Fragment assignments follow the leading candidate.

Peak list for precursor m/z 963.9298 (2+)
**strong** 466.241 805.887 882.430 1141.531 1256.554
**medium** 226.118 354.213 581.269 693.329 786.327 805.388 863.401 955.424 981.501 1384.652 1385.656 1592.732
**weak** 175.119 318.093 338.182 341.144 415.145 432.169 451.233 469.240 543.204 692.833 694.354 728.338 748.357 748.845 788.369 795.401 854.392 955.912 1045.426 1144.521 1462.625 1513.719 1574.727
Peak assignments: [(175.119, "y1"), (338.182, "y2"), (466.241, "y3"), (581.269, "y4"), (694.354, "y5"), (795.401, "y6"), (882.430, "y7"), (981.501, "y8"), (1141.531, "y9"), (1256.554, "y10"), (1384.652, "y11"), (692.833, "y11^2"), (805.388, "y13^2"), (318.093, "b3"), (415.145, "b4"), (543.204, "b5"), (786.327, "b7"), (1045.426, "b9"), (1592.732, "y13-NH3"), (854.392, "y14-NH3^2"), (955.424, "prec-NH3^2"), (226.118, "int(PQ)"), (341.144, "int(DPQ)"), (354.213, "int(PQK)"), (469.240, "int(DPQK)"), (728.338, "int(PQKDC[Carbamidomethyl]V)"), (1385.656, "y11 iso1")]
What it could be: {"SDDPQKDC[Carbamidomethyl]VSTIDQYR": "confident"}
Formula: C78H123N23O32S; Calculated mass: 1925.8425 Da; Mass error: +1.3 ppm

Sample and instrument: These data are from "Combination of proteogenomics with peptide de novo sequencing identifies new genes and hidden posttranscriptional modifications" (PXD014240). organism=Sordaria macrospora. Protease: trypsin.